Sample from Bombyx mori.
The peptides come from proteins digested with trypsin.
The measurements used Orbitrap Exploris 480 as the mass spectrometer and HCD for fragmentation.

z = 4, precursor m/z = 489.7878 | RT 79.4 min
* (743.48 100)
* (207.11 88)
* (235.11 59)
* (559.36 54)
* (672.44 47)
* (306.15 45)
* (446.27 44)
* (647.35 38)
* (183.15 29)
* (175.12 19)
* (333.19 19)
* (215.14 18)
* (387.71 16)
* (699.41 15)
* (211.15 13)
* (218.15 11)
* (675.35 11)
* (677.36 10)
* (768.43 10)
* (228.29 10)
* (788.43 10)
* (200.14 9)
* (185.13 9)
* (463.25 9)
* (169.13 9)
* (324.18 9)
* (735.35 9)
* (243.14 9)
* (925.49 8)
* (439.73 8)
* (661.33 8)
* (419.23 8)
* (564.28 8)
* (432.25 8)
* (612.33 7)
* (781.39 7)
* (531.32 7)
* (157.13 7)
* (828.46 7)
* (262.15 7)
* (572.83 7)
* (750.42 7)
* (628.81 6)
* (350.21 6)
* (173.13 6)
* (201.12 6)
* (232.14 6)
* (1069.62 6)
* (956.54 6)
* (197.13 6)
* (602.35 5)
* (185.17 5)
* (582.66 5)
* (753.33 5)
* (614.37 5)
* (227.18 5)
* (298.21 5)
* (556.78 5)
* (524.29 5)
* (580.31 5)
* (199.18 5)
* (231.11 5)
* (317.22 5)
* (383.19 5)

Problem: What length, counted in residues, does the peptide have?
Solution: It has 18 residues.

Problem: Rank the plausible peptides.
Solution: IPPITDHILKEPAVDVAK
Confidence: confident, 99%

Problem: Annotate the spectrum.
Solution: a2+ 183.15, y2-H2O+ 200.14, y2-NH3+ 201.12, b2+ 211.15, y2+ 218.15, y3+ 317.22, y7++ 350.21, b7++ 387.71, y4+ 432.25, y5+ 531.32, y16+++ 582.66, y6+ 602.35, y7+ 699.41, y14++ 768.43, y8+ 828.46, y9+ 956.54, y10+ 1069.62
Looks chimeric with: AYALLLASR [z=2] - y1+ 175.12, b2+ 235.11, y2+ 262.15, b3+ 306.15, y3+ 333.19, b4+ 419.23, y4+ 446.27, y5+ 559.36, y6+ 672.44, y7+ 743.48